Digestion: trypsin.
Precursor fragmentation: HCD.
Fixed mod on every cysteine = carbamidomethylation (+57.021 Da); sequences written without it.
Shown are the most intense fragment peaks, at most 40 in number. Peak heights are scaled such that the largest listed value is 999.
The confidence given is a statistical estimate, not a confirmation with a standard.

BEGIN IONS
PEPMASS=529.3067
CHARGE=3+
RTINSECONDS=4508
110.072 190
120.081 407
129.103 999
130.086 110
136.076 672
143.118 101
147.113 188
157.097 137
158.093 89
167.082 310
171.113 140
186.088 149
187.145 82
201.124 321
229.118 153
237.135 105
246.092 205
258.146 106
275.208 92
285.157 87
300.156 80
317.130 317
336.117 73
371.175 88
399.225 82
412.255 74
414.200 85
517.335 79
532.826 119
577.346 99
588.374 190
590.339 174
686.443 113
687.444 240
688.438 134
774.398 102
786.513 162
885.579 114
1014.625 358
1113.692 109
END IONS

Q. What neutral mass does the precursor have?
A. 1584.898 Da = 3 × (m/z − 1.00728).

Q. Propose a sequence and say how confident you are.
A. GVMNAVEVVVAELKK
Confidence: near certain

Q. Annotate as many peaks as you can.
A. 129.10 is a2; 130.09 is y1-NH3; 147.11 is y1; 157.10 is b2; 275.21 is y2; 285.16 is NAV internal; 300.16 is AVE internal; 317.13 is MNA internal; 399.23 is AVEV internal; 414.20 is NAVE internal; 517.34 is y4; 588.37 is y5; 687.44 is y6; 786.51 is y7; 885.58 is y8; 1014.63 is y9; 1113.69 is y10

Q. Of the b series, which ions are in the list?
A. b2.

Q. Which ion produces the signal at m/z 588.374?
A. You are looking at y5 at m/z 588.374, which corresponds to the last 5 residues (AELKK), charge 1+.

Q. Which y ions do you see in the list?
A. y1, y2, y4, y5, y6, y7, y8, y9 and y10.